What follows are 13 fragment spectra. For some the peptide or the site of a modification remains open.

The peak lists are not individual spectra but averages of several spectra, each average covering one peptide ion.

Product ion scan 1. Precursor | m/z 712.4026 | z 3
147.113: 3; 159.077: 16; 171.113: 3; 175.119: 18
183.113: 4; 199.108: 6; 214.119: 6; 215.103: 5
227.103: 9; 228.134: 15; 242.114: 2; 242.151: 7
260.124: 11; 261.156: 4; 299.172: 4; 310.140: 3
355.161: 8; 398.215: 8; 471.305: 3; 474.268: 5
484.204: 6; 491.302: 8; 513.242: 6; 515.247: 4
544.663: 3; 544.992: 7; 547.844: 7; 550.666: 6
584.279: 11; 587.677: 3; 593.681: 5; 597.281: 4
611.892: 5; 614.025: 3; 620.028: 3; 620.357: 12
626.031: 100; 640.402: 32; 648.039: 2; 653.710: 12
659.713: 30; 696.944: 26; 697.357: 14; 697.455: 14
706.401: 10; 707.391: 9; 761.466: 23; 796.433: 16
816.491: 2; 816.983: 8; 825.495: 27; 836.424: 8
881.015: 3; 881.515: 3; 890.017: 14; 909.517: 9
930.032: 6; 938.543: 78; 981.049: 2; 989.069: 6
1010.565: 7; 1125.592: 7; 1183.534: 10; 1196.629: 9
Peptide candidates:
1. SATPEQELGKLPLGSRPAKR (99%)
Annotated peaks: 159.077 (b2+), 171.113 (LG internal), 175.119 (y1+), 199.108 (TP internal), 227.103 (PE internal), 242.114 (b3-H2O+), 260.124 (b3+), 355.161 (PEQ internal), 398.215 (GSRP internal), 471.305 (y4+), 484.204 (PEQE internal), 491.302 (y9++), 547.844 (y10++), 597.281 (PEQEL internal), 611.892 (y11++), 626.031 (y17+++), 640.402 (y12++), 659.713 (y18+++), 696.944 (y13++), 697.455 (y13++ isotope), 706.401 (prec-H2O+++), 761.466 (y14++), 816.491 (y15-H2O++), 816.983 (y15-NH3++), 825.495 (y15++), 881.015 (y16-H2O++), 881.515 (y16-H2O++ isotope), 890.017 (y16++), 930.032 (y17-NH3++), 938.543 (y17++), 981.049 (b19++), 989.069 (y18++)

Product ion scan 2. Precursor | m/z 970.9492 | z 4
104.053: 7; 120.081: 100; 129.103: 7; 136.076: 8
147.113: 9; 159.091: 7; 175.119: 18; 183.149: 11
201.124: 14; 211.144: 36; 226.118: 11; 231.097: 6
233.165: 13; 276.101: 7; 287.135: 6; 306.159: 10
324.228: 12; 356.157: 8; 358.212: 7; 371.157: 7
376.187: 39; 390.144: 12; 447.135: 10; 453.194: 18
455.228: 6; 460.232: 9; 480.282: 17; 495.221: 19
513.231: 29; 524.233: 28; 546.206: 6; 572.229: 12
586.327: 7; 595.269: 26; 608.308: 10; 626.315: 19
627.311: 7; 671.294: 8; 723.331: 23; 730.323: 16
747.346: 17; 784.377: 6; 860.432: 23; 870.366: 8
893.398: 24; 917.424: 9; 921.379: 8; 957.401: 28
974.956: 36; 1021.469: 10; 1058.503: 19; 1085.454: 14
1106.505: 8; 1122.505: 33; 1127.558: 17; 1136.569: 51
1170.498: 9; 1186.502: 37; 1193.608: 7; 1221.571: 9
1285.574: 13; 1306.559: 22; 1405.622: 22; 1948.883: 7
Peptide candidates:
1. SGMNPFLLDSEDVFIDLLTDSGTGAVTQSM[Oxidation]QAAM[Oxidation]MR (75%)
2. SGMNPFLLDSEDVFIDLLTDSGTGAVTQSM[Oxidation]QAAMM[Oxidation]R (15%)
The site of the modification is ambiguous.
Annotated peaks for the first candidate: 104.053 (immonium M), 120.081 (immonium F), 175.119 (y1+), 201.124 (VT internal), 276.101 (b3+), 287.135 (GTGA internal), 306.159 (y2+), 358.212 (PFL internal), 376.187 (FID internal), 390.144 (b4+), 447.135 (DSED internal), 453.194 (y3+), 460.232 (y4-CH4SO+), 524.233 (y4+), 586.327 (PFLLD internal), 595.269 (y5+), 723.331 (y6+), 730.323 (b7-NH3+), 747.346 (b7+), 860.432 (b8+), 870.366 (y7+), 893.398 (y8-CH4SO+), 957.401 (y8+), 1021.469 (y9-CH4SO+), 1085.454 (y9+), 1122.505 (y10-CH4SO+), 1186.502 (y10+), 1221.571 (y11-CH4SO+), 1285.574 (y11+), 1306.559 (b12+), 1405.622 (b13+)

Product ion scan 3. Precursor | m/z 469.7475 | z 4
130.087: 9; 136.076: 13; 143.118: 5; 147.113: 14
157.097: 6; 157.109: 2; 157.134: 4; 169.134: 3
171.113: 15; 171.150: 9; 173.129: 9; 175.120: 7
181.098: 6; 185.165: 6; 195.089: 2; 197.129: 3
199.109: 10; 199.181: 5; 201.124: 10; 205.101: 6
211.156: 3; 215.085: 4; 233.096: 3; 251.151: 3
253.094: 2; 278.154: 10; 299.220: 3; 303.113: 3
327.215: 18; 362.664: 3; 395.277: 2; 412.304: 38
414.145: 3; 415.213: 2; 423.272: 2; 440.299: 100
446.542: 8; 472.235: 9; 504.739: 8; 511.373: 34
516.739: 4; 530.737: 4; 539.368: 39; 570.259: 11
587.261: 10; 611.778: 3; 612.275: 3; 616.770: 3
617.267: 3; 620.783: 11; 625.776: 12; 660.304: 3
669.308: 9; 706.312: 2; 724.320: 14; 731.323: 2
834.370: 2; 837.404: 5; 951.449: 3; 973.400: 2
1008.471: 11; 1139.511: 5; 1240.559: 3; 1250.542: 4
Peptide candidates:
1. RVALVPTMGNLHDGHMK (99%)
Annotated peaks: 130.087 (y1-NH3+), 143.118 (VA-CO internal), 147.113 (y1+), 169.134 (VP-CO internal), 171.113 (VA internal), 181.098 (PT-H2O internal), 195.089 (GH internal), 197.129 (VP internal), 199.109 (PT internal), 205.101 (TM-CO internal), 215.085 (TM-H2O internal), 233.096 (TM internal), 251.151 (LH internal), 253.094 (HD internal), 278.154 (y2+), 299.220 (a3+), 303.113 (MGN internal), 327.215 (b3+), 362.664 (y6++), 412.304 (a4+), 415.213 (y3+), 423.272 (b4-NH3+), 440.299 (b4+), 446.542 (y12+++), 472.235 (y4+), 504.739 (y9++), 511.373 (a5+), 539.368 (b5+), 570.259 (y10++), 587.261 (y5+), 611.778 (y11-H2O++), 612.275 (y11-NH3++), 620.783 (y11++), 660.304 (y12-H2O++), 669.308 (y12++), 706.312 (y6-H2O+), 724.320 (y6+), 837.404 (y7+), 951.449 (y8+), 1008.471 (y9+), 1139.511 (y10+), 1240.559 (y11+)

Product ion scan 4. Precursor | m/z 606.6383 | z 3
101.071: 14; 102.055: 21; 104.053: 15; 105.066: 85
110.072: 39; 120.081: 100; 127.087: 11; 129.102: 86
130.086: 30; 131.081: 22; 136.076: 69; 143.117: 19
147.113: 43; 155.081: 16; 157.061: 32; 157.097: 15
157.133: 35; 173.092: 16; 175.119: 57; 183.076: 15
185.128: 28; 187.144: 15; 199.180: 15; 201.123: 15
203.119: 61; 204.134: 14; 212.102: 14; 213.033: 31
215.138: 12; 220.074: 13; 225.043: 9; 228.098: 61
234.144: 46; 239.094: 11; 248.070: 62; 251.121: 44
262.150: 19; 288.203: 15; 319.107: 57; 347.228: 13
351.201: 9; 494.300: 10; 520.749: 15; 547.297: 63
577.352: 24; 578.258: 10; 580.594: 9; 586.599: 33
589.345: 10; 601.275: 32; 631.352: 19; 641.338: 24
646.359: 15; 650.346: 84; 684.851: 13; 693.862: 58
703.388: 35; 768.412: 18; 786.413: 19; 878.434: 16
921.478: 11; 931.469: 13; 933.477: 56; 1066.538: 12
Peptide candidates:
1. SC[Carbamidomethyl]AISPGTLYHHFISK (99%)
Annotated peaks: 110.072 (immonium H), 120.081 (immonium F), 129.102 (y1-H2O+), 130.086 (y1-NH3+), 136.076 (immonium Y), 147.113 (y1+), 220.074 (a2+), 234.144 (y2+), 248.070 (b2+), 319.107 (b3+), 347.228 (y3+), 494.300 (y4+), 631.352 (y5+), 641.338 (y11-H2O++), 650.346 (y11++), 684.851 (y12-H2O++), 693.862 (y12++), 768.412 (y6+), 931.469 (y7+)

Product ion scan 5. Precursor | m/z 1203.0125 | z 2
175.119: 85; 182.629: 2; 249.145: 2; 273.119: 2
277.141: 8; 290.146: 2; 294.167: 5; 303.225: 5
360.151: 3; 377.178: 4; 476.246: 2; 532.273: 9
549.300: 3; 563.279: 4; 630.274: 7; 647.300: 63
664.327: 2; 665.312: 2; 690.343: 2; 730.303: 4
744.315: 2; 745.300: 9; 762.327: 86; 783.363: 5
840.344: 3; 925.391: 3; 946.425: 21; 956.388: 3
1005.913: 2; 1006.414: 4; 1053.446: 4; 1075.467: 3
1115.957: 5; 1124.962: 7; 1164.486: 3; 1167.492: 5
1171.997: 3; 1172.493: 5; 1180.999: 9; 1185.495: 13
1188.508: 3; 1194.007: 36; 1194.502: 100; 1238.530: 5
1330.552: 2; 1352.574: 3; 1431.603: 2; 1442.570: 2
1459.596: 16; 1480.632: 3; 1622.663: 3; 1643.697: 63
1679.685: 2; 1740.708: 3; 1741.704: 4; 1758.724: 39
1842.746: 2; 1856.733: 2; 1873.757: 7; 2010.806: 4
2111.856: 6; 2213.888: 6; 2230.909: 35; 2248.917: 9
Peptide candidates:
1. RHTHDDYQNYEYGYSVSDR (99%)
Annotated peaks: 175.119 (y1+), 273.119 (y2-NH3+), 277.141 (b2-NH3+), 290.146 (y2+), 294.167 (b2+), 360.151 (y3-NH3+), 377.178 (y3+), 476.246 (y4+), 532.273 (b4+), 563.279 (y5+), 630.274 (b5-NH3+), 647.300 (b5+), 730.303 (b11++), 744.315 (b6-H2O+), 745.300 (b6-NH3+), 762.327 (b6+), 783.363 (y7+), 840.344 (b13++), 925.391 (b7+), 946.425 (y8+), 956.388 (b15-H2O++), 1005.913 (y16++), 1006.414 (b16-NH3++), 1053.446 (b8+), 1075.467 (y9+), 1115.957 (b18++), 1124.962 (y18++), 1167.492 (b9+), 1194.007 (prec-H2O++), 1194.502 (prec-NH3++), 1238.530 (y10+), 1330.552 (b10+), 1352.574 (y11+), 1431.603 (a11+), 1442.570 (b11-NH3+), 1459.596 (b11+), 1480.632 (y12+), 1622.663 (b12+), 1643.697 (y13+), 1679.685 (b13+), 1740.708 (y14-H2O+), 1741.704 (y14-NH3+), 1758.724 (y14+), 1842.746 (b14+), 1856.733 (y15-NH3+), 1873.757 (y15+), 2010.806 (y16+), 2111.856 (y17+), 2213.888 (b18-NH3+), 2230.909 (b18+), 2248.917 (y18+)

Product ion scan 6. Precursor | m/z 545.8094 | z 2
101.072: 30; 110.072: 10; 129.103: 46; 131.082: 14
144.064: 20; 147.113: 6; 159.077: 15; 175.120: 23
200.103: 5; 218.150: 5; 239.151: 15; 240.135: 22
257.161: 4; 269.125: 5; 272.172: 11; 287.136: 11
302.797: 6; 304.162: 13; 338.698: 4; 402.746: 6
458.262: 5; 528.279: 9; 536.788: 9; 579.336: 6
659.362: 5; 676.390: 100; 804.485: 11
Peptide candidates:
1. SAQKPGLHPR (99%)
Annotated peaks: 101.072 (immonium Q), 110.072 (immonium H), 131.082 (a2+), 159.077 (b2+), 175.120 (y1+), 200.103 (AQ internal), 257.161 (QK internal), 269.125 (b3-H2O+), 272.172 (y2+), 287.136 (b3+), 338.698 (y6++), 402.746 (y7++), 458.262 (y8-NH3++), 579.336 (y5+), 659.362 (y6-NH3+), 676.390 (y6+), 804.485 (y7+)

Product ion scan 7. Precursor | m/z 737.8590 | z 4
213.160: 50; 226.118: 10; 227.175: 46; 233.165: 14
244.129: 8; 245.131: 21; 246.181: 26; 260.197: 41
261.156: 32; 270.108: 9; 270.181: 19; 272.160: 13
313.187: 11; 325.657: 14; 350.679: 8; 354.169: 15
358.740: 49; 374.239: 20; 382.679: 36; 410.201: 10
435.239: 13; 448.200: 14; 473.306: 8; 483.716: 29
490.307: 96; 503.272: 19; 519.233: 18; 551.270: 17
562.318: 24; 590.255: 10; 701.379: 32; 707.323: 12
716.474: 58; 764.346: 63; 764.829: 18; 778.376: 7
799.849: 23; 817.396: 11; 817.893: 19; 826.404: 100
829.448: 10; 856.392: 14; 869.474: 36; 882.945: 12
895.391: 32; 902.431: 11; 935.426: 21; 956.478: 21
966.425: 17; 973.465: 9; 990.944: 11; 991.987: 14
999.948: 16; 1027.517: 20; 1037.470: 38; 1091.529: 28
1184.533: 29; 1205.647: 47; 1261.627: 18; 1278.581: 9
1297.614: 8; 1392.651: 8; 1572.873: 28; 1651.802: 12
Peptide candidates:
1. RGAFAM[Oxidation]GGMAAFIPSKDEEHNNQVLNK (99%)
Annotated peaks: 213.160 (VL internal), 244.129 (y2-NH3+), 261.156 (y2+), 313.187 (PSK internal), 325.657 (b6++), 354.169 (b7++), 374.239 (y3+), 382.679 (b8++), 448.200 (b9++), 473.306 (y4+), 483.716 (b10++), 503.272 (b5+), 519.233 (b11++), 551.270 (y14+++), 707.323 (b7+), 764.346 (b8+), 817.396 (y14-H2O++), 817.893 (y14-NH3++), 826.404 (y14++), 829.448 (y7+), 882.945 (y15++), 895.391 (b9+), 902.431 (b10-CH4SO+), 956.478 (y16++), 966.425 (b10+), 973.465 (b11-CH4SO+), 1027.517 (y18++), 1037.470 (b11+), 1184.533 (b12+), 1297.614 (b13+), 1392.651 (b26-H2O++), 1651.802 (y14+)

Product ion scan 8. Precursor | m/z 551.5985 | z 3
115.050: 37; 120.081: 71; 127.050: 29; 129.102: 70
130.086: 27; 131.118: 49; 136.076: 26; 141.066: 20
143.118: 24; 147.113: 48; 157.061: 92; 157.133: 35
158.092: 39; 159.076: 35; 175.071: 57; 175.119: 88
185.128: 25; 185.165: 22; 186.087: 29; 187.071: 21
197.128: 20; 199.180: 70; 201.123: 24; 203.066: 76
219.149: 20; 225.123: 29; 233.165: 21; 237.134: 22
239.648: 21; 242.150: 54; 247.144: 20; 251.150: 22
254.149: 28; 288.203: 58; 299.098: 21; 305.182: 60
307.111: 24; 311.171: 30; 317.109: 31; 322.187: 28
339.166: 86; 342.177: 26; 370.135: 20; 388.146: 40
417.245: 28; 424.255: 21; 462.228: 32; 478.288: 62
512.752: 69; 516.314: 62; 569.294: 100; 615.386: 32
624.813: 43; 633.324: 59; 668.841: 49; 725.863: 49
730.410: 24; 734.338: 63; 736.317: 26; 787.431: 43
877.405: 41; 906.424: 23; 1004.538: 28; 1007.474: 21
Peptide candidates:
1. SDNAQLTGLC[Carbamidomethyl]DRFR (99%)
Annotated peaks: 120.081 (immonium F), 158.092 (y1-NH3+), 175.071 (a2+), 175.119 (y1+), 203.066 (b2+), 239.648 (y3++), 299.098 (b3-H2O+), 317.109 (b3+), 322.187 (y2+), 370.135 (b4-H2O+), 388.146 (b4+), 462.228 (y7++), 478.288 (y3+), 512.752 (y8++), 569.294 (y9++), 624.813 (y10-NH3++), 633.324 (y10++), 668.841 (y11++), 725.863 (y12++), 736.317 (y5-NH3+), 906.424 (y7-NH3+), 1007.474 (y8-NH3+)

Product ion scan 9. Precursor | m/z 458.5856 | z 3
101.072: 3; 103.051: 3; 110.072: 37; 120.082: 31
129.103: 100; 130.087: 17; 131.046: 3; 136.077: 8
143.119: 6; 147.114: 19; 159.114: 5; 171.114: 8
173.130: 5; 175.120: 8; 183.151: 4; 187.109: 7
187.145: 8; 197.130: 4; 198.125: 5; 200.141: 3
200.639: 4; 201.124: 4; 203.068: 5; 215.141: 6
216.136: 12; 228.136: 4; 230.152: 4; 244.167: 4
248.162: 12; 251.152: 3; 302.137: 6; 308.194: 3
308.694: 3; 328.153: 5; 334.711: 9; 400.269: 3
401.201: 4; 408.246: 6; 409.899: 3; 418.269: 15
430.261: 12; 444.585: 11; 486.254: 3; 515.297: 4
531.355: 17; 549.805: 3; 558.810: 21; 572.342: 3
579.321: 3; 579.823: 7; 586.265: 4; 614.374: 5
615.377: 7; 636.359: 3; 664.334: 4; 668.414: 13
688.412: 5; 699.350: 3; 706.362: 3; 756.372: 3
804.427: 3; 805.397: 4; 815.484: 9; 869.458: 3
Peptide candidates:
1. [Acetyl]-SKSDVFHLGLTK (98%)
Annotated peaks: 110.072 (immonium H), 120.082 (immonium F), 129.103 (y1-H2O+), 130.087 (y1-NH3+), 143.119 (LG-CO internal), 147.114 (y1+), 171.114 (LG internal), 187.145 (LT-CO internal), 197.130 (LT-H2O internal), 198.125 (KS-H2O internal), 201.124 (y4-NH3++), 203.068 (SD internal), 215.141 (LT internal), 216.136 (KS internal), 230.152 (a2+), 248.162 (y2+), 251.152 (HL internal), 302.137 (SDV internal), 328.153 (b3-NH3+), 334.711 (y6++), 408.246 (y7++), 418.269 (y4+), 515.297 (y9++), 531.355 (y5+), 549.805 (y10-H2O++), 558.810 (y10++), 668.414 (y6+), 815.484 (y7+)

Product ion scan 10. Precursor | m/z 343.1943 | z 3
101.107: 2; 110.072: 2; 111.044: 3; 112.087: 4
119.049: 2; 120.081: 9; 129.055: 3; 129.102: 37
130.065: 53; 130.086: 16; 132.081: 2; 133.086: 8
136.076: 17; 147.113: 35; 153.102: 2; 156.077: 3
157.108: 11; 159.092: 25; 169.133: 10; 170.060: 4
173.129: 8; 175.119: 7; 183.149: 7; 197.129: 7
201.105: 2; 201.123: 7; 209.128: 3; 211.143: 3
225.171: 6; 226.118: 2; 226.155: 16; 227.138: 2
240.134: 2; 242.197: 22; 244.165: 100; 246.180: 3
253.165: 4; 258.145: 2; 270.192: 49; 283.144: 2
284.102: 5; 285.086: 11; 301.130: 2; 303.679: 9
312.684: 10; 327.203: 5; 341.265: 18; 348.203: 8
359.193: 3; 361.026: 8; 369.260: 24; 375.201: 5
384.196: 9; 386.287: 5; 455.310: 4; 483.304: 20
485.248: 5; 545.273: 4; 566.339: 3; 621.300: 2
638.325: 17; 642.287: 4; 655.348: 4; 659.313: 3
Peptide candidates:
1. RLVNWDPK (99%)
Annotated peaks: 101.107 (immonium K), 112.087 (immonium R-NH3), 129.102 (y1-H2O+), 130.086 (y1-NH3+), 147.113 (y1+), 159.092 (immonium W), 226.155 (y2-H2O+), 227.138 (y2-NH3+), 242.197 (a2+), 244.165 (y2+), 253.165 (b2-NH3+), 270.192 (b2+), 301.130 (NW internal), 327.203 (LVN internal), 341.265 (a3+), 359.193 (y3+), 369.260 (b3+), 384.196 (b6-NH3++), 455.310 (a4+), 483.304 (b4+), 545.273 (y4+), 642.287 (y5-NH3+), 659.313 (y5+)

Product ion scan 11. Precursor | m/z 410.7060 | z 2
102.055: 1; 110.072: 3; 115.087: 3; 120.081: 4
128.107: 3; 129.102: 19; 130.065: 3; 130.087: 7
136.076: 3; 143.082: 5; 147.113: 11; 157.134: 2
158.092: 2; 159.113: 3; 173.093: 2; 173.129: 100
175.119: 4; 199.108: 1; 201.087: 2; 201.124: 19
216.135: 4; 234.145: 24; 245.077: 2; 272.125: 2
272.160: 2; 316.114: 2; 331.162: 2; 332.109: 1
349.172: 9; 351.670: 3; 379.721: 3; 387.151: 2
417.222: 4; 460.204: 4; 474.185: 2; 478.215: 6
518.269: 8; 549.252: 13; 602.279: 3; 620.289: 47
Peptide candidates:
1. SLAAEDSK (99%)
Annotated peaks: 102.055 (immonium E), 115.087 (AA-CO internal), 129.102 (y1-H2O+), 130.087 (y1-NH3+), 143.082 (AA internal), 147.113 (y1+), 173.093 (AE-CO internal), 173.129 (a2+), 201.087 (AE internal), 201.124 (b2+), 216.135 (y2-H2O+), 234.145 (y2+), 245.077 (ED internal), 272.125 (AAE internal), 272.160 (b3+), 316.114 (AED internal), 331.162 (y3-H2O+), 332.109 (EDS internal), 349.172 (y3+), 387.151 (AAED internal), 460.204 (y4-H2O+), 478.215 (y4+), 549.252 (y5+), 602.279 (y6-H2O+), 620.289 (y6+)

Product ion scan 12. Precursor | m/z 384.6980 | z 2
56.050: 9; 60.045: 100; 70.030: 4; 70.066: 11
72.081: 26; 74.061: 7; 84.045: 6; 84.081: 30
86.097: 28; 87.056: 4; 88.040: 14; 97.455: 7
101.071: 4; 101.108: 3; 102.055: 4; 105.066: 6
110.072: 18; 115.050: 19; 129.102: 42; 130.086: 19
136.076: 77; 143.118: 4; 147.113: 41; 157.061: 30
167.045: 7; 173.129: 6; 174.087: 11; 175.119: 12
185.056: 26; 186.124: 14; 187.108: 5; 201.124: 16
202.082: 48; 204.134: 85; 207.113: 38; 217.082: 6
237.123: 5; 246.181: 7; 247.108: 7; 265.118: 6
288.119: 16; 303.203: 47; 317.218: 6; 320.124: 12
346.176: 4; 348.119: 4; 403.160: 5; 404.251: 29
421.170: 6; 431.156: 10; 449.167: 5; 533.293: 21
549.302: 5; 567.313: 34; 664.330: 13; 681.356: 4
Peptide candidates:
1. SNYTVGK (99%)
Annotated peaks: 60.045 (a1+), 72.081 (immonium V), 74.061 (immonium T), 84.081 (immonium K-NH3), 87.056 (immonium N), 101.108 (immonium K), 129.102 (y1-H2O+), 130.086 (y1-NH3+), 136.076 (immonium Y), 147.113 (y1+), 173.129 (TV-CO internal), 174.087 (a2+), 185.056 (b2-NH3+), 186.124 (y2-H2O+), 187.108 (y2-NH3+), 201.124 (TV internal), 202.082 (b2+), 204.134 (y2+), 237.123 (YT-CO internal), 247.108 (YT-H2O internal), 265.118 (YT internal), 303.203 (y3+), 348.119 (b3-NH3+), 404.251 (y4+), 449.167 (b4-NH3+), 549.302 (y5-H2O+), 567.313 (y5+), 664.330 (y6-NH3+), 681.356 (y6+)

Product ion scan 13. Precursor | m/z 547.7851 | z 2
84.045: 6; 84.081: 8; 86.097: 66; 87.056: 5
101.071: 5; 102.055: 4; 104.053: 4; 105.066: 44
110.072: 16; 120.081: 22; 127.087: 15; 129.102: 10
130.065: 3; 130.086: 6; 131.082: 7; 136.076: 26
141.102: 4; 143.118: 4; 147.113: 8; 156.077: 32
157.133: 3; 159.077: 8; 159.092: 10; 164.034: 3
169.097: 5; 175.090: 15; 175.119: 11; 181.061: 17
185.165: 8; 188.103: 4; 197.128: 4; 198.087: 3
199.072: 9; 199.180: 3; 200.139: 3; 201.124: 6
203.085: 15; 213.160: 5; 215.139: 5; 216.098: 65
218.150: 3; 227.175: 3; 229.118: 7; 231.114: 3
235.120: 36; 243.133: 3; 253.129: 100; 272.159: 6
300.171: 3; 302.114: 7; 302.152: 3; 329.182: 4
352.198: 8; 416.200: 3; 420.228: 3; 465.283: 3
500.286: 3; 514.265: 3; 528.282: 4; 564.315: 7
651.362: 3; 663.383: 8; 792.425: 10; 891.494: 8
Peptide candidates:
1. SQLDWLVPH (99%)
Annotated peaks: 84.045 (immonium Q-NH3), 86.097 (immonium L/I), 101.071 (immonium Q), 110.072 (immonium H), 156.077 (y1+), 159.092 (immonium W), 185.165 (LV-CO internal), 188.103 (a2+), 197.128 (VP internal), 198.087 (b2-H2O+), 199.072 (b2-NH3+), 201.124 (LD-CO internal), 213.160 (LV internal), 216.098 (b2+), 229.118 (LD internal), 235.120 (y2-H2O+), 253.129 (y2+), 300.171 (WL internal), 302.114 (DW internal), 329.182 (b3+), 352.198 (y3+), 465.283 (y4+), 514.265 (DWLV internal), 528.282 (LDWL internal), 651.362 (y5+)

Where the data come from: Origin (species): Escherichia coli. Frag. method: HCD.